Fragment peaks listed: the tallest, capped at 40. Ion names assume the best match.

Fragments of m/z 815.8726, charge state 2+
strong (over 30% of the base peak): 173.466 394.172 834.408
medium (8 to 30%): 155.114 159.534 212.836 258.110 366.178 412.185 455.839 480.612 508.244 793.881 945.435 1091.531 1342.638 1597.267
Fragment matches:
258.11: internal-QE
394.17: b4-H2O
412.19: b4
508.24: y4
834.41: y8
945.44: y9-NH3
First choice: (pyro)-QNSVQEQPGTAC(cm)LSK - 60%
Neutral mass: 1629.731 Da

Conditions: Taxon: Homo sapiens. Recorded for this sample: material: immortalized podocytes, streptavidin pulldown. Digestion of the proteins employed trypsin. Acquisition instrument: Orbitrap Fusion.